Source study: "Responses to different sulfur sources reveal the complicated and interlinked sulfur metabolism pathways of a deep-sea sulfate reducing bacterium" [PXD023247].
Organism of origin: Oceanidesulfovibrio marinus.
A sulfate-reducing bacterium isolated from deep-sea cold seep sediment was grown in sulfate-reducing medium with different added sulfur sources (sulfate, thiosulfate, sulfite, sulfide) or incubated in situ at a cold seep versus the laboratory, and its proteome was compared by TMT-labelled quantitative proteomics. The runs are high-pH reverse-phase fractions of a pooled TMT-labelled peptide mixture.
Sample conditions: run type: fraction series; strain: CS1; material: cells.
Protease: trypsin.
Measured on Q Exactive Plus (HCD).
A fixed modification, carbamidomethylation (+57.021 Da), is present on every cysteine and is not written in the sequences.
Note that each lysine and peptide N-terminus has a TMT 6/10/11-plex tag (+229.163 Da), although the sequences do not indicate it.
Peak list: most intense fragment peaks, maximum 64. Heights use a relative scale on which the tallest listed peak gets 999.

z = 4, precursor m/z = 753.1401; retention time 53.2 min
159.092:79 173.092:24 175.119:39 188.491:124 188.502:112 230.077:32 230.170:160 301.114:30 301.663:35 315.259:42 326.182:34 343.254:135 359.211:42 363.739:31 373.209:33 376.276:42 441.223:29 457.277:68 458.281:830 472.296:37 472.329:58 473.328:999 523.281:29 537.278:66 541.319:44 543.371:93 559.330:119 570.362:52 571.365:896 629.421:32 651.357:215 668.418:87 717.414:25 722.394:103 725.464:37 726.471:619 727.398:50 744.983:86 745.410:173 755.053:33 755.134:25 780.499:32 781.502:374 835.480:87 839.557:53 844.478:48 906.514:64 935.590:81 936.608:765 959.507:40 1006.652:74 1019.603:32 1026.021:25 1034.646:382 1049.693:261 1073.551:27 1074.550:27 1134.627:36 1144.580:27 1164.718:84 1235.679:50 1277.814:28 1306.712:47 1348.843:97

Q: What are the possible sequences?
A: ELSWVDGGAATCNLATDLALAPIHER
How sure: high

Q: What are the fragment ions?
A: y1 at 175.119, y3 at 441.223, y5 at 651.357, y5++ at 326.182, y6 at 722.394, y7 at 835.480, y8 at 906.514, y9 at 1019.603, y10 at 1134.627, y11 at 1235.679, y12 at 1306.712, y20++ at 1026.021, b1 at 359.211, b2 at 472.296, b3 at 559.330, b4 at 745.410, b5 at 844.478, b6 at 959.507, b8 at 1073.551, b9 at 1144.580, y4-NH3 at 537.278, b3-H2O at 541.319, b4-H2O at 727.398, a4 at 717.414, immonium W at 159.092, intact tag at 230.170, b8 iso1 at 1074.550

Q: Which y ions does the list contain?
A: y1, y3, y5, y6, y7, y8, y9, y10, y11, y12 and y20.

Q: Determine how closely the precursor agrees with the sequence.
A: Since the calculated m/z is 753.1380, the error works out to +2.8 ppm.

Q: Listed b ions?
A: b1, b2, b3, b4, b5, b6, b8 and b9.